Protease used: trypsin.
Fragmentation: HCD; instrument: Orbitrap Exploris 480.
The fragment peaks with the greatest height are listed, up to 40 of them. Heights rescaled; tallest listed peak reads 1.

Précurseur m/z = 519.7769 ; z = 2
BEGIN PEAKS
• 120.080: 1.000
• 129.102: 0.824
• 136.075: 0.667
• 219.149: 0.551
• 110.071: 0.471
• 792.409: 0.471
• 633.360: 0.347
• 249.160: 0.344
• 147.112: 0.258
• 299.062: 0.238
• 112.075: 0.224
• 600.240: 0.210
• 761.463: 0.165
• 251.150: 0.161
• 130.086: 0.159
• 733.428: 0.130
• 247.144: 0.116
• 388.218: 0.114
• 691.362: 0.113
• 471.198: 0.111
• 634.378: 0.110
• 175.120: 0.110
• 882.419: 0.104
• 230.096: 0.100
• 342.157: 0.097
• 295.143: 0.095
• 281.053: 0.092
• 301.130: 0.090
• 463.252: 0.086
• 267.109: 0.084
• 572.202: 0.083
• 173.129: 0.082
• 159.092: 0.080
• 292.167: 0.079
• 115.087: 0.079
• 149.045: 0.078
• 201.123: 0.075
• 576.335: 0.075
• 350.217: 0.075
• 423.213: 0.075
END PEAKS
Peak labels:
m/z 147.112: y1 +K
m/z 463.252: y5
m/z 576.335: y6 +L
m/z 691.362: y7 +D
m/z 792.409: y8 +T
m/z 247.144: b2 +FV
m/z 129.102: y1-H2O
m/z 130.086: y1-NH3
m/z 219.149: a2
m/z 120.080: immonium F
Rank 1: FVTDLSAASK
Confidence in the match: almost certain, 99%
Calculated monoisotopic mass: 1037.5393 Da | Precursor error: -0.1 ppm | Intensity explained: 43% | Bonds covered: 5 of 9 | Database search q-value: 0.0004 | Precursor neutral mass: 1037.539 Da | Order not shown by the fragments: F1-V2, S6-S9